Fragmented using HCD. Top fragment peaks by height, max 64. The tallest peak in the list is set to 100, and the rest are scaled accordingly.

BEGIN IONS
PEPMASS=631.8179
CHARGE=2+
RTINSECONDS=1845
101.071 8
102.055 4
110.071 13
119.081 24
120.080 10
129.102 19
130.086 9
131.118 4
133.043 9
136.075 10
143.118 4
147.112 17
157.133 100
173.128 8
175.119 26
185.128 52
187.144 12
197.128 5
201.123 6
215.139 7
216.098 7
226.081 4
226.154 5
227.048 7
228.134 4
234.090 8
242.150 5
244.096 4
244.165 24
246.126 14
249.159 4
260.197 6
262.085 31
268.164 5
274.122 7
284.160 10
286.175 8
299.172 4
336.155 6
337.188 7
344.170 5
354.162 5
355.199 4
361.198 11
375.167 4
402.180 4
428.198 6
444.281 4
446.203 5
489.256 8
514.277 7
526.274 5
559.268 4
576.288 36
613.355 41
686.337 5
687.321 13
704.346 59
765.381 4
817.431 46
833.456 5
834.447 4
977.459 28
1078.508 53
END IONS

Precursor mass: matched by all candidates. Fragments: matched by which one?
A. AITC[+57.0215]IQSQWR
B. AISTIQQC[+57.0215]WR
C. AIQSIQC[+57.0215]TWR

Best fit: A

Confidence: confident, 99%
Interpreted peaks: 157.133: a2+, 704.346: y5+, 1078.508: y8+, 185.128: b2+, 817.431: y6+, 576.288: y4+, 262.085: internal TC[+57.0215], 977.459: y7+, 175.119: y1+, 246.126: internal C[+57.0215]I-CO, 687.321: y5-NH3+, 187.144: internal IT-CO, 361.198: y2+, 133.043: imm. C(cam), 489.256: y3+, 286.175: b3+, 234.090: internal TC[+57.0215]-CO, 101.071: imm. Q, 216.098: internal QS, 274.122: internal C[+57.0215]I, 215.139: internal IT, 428.198: b4-H2O+, 268.164: b3-H2O+, 242.150: internal IQ, 197.128: internal IT-H2O, 446.203: b4+, 344.170: y2-NH3+, 686.337: y5-H2O+, 375.167: internal ITC[+57.0215], 402.180: internal C[+57.0215]IQ